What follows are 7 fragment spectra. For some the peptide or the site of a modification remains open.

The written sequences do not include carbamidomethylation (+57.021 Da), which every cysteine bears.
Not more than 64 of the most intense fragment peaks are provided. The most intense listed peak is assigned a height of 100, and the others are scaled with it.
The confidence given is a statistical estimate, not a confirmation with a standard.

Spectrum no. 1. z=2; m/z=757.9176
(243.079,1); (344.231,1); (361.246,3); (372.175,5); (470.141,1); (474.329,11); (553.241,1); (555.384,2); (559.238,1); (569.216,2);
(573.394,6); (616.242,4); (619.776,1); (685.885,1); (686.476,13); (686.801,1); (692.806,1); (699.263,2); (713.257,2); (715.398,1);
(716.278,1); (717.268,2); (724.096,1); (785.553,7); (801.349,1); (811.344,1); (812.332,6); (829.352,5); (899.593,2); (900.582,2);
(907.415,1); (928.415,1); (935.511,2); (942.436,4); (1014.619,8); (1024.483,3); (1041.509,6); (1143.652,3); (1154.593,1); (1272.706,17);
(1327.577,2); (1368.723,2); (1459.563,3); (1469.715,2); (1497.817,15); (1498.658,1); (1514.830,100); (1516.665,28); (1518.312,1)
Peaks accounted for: 361.246: y2 +K(hib)K, 474.329: y3 +L, 573.394: y4 +V, 686.476: y5 +L, 785.553: y6 +V, 899.593: y7 +N, 1014.619: y8 +D, 1143.652: y9 +E, 1272.706: y10 +E, 372.175: b3 +LEE, 616.242: b5 +ED, 829.352: b7 +NV, 942.436: b8 +L, 1041.509: b9 +V, 1154.593: b10 +L, 1368.723: b11 +K(hib), 555.384: y4-H2O, 713.257: b6-NH3, 811.344: b7-H2O, 812.332: b7-NH3, 1024.483: b9-NH3, 1514.830: prec
Peptide candidates: {"LEEEDNVLVLK(hib)K": "90%"}

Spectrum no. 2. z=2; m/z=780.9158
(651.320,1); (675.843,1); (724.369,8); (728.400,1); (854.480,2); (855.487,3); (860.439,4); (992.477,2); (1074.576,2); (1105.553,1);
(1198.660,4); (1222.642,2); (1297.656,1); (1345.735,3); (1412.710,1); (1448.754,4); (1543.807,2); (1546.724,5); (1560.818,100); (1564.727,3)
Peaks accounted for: 860.439: y7, 1074.576: y8 +K(hib), 675.843: y10(2+) +EF, 724.369: y11(2+) +P, 1560.818: prec
Peptide candidates: {"LPEFK(hib)FWHAATK": "35%"}

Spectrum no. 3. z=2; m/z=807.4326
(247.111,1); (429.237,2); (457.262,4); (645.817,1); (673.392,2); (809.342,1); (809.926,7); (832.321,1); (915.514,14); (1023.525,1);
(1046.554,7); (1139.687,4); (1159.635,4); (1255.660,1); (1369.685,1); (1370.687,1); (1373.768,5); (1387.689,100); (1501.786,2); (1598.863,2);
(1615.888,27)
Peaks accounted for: 809.342: y6, 645.817: y10(2+), 1387.689: y11 +P, 1369.685: y11-H2O, 1370.687: y11-NH3
Peptide candidates: {"ILPPK(hib)AVWMEDTK": "30%", "ILPPKAVWMEDTK(hib)": "5%"}

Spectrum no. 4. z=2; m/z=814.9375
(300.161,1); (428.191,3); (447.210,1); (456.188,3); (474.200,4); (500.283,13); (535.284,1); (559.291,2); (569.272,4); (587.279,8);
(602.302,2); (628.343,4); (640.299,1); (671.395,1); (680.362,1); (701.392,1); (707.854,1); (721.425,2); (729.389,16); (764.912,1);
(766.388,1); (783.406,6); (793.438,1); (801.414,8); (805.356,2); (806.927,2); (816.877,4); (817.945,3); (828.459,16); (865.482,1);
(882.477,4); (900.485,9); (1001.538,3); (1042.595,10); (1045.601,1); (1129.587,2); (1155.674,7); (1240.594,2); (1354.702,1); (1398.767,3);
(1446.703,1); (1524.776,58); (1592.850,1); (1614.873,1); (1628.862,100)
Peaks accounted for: 500.283: y4, 628.343: y5 +Q, 729.389: y6 +T, 828.459: y7 +V, 1042.595: y8 +K(hib), 1155.674: y9 +L, 1398.767: y11 +GW, 474.200: b4, 587.279: b5 +L, 801.414: b6 +K(hib), 900.485: b7 +V, 1001.538: b8 +T, 1129.587: b9 +Q, 456.188: b4-H2O, 569.272: b5-H2O, 783.406: b6-H2O, 882.477: b7-H2O, 559.291: a5, 1628.862: prec
Peptide candidates: {"ETGWLK(hib)VTQPLDR": "90%"}

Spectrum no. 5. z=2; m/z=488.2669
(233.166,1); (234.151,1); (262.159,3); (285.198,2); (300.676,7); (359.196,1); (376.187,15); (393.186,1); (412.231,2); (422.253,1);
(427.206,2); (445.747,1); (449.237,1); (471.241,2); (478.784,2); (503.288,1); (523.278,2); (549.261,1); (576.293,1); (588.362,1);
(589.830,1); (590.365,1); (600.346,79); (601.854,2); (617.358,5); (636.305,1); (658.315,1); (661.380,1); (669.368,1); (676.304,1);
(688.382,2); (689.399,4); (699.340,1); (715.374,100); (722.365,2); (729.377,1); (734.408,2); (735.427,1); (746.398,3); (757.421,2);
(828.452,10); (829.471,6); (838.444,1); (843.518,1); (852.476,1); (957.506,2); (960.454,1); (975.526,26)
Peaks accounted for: 503.288: y3 +K(hib)NR, 600.346: y4 +P, 300.676: y4(2+), 715.374: y5 +D, 828.452: y6 +L, 376.187: b3 +FLD, 669.368: b5-H2O, 233.166: a2, 975.526: prec
Peptide candidates: {"FLDPK(hib)NR": "90%"}

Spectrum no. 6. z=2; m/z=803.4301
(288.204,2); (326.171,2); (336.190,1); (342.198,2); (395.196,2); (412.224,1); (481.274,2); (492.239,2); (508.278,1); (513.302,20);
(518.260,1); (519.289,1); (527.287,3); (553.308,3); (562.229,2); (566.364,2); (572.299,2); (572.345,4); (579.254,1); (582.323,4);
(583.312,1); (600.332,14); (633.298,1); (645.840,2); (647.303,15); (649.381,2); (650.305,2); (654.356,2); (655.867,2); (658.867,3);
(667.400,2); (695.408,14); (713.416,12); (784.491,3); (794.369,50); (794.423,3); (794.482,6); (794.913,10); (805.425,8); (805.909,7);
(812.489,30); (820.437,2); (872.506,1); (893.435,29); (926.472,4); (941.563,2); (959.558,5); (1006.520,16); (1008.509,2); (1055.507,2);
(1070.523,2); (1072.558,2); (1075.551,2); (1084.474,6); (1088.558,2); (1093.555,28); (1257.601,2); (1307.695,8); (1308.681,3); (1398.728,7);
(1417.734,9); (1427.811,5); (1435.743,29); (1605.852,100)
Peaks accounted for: 288.204: y2 +LR, 518.260: y4 +DD, 647.303: y5 +E, 794.369: y6 +F, 893.435: y7 +V, 1006.520: y8 +L, 1093.555: y9 +S, 1307.695: y10 +K(hib), 654.356: y10(2+), 1435.743: y11 +Q, 513.302: b4, 600.332: b5 +S, 713.416: b6 +L, 812.489: b7 +V, 959.558: b8 +F, 1075.551: y9-H2O, 645.840: y10-NH3(2+), 1417.734: y11-H2O, 582.323: b5-H2O, 583.312: b5-NH3, 695.408: b6-H2O, 794.482: b7-H2O, 572.345: a5, 784.491: a7, 794.423: prec-H2O(2+), 794.913: prec-NH3(2+), 1605.852: prec
Peptide candidates: {"GLQK(hib)SLVFEDDLR": "90%"}

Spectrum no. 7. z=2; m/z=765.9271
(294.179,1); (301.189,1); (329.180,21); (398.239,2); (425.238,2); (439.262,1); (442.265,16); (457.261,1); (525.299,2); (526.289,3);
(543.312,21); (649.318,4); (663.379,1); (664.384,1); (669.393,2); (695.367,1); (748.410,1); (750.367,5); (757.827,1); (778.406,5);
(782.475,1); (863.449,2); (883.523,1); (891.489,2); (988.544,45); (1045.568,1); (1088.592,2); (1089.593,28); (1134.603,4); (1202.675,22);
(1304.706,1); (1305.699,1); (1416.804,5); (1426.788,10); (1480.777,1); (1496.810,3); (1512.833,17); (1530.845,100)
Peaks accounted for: 294.179: y2 +FK, 663.379: y5 +QQL, 778.406: y6 +D, 891.489: y7 +L, 988.544: y8 +P, 1089.593: y9 +T, 1202.675: y10 +L, 1416.804: y11 +K(hib), 329.180: b2 +NK(hib), 442.265: b3 +L, 543.312: b4 +T, 425.238: b3-NH3, 525.299: b4-H2O, 526.289: b4-NH3, 301.189: a2, 1530.845: prec, 695.367: internal-PLDQQL
Peptide candidates: {"NK(hib)LTPLDQQLFK": "90%"}

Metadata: The sample was obtained from Mus musculus. The study asks whether protein lactylation drives the transition from acute kidney injury to chronic kidney disease in mice. Severe and moderate ischemic AKI models (35 or 25 min bilateral renal ischemia) were compared, and the lactylome of kidney tissue was profiled over time after injury. Protein digestion was performed with trypsin. Data acquired on timsTOF Pro. Fragment peaks have been charge-reduced to 1+ wherever their charge could be determined.